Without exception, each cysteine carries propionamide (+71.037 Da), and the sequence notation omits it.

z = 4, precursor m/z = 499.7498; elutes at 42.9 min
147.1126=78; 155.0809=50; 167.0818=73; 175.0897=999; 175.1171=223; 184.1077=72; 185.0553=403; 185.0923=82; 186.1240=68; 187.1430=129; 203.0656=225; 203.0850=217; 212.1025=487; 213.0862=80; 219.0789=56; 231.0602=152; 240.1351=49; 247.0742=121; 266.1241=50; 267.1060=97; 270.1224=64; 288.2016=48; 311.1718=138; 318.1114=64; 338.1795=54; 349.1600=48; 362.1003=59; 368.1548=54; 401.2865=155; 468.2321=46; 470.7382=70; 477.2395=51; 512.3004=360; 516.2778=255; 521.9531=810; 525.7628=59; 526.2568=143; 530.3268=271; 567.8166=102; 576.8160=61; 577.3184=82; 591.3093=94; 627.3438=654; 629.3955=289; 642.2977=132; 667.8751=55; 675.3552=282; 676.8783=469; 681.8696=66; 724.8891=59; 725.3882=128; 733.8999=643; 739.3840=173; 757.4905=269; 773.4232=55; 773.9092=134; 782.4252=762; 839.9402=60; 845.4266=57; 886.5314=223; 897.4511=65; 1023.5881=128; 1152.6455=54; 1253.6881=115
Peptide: AMDDPNVTEHEKVELLR, high, 99%
Modified residues: none
Molecular formula: C84H138N24O30S
Theoretical neutral mass: 1994.9731 Da
Error: -1.5 ppm
Explained intensity: 79%
Cleavages seen: 15 of 16
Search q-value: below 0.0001
Protein: Carnitine O-acetyltransferase (CRAT, Q08DN5)
Residues: 481-497
Protein's organism: Bos taurus
Measured neutral mass: 1994.970 Da
Fragment assignments:
  175.0897 a2
  175.1171 y1
  184.1077 int(PN-CO)
  185.0923 int(DP-CO)
  203.0656 int(DD-CO)
  203.0850 b2
  212.1025 int(PN)
  213.0862 int(DP)
  219.0789 int(MD-CO)
  231.0602 int(DD)
  247.0742 int(MD)
  267.1060 int(EH)
  288.2016 y2
  311.1718 int(PNV)
  318.1114 b3
  362.1003 int(MDD)
  368.1548 int(TEH)
  401.2865 y3
  512.3004 y8++
  521.9531 y13+++
  530.3268 y4
  567.8166 y9-H2O++
  576.8160 y9++
  577.3184 y9++ isotope
  627.3438 y10++
  629.3955 y5
  667.8751 y11-H2O++
  676.8783 y11++
  724.8891 y12-H2O++
  725.3882 y12-NH3++
  733.8999 y12++
  757.4905 y6
  773.4232 y13-H2O++
  773.9092 y13-NH3++
  782.4252 y13++
  839.9402 y14++
  886.5314 y7
  897.4511 y15++
  1023.5881 y8
  1152.6455 y9
  1253.6881 y10

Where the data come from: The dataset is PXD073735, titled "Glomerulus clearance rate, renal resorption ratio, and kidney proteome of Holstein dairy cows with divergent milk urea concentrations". Sample: Bos taurus. The digesting enzyme was trypsin. Mass spectrometer used: Q Exactive HF.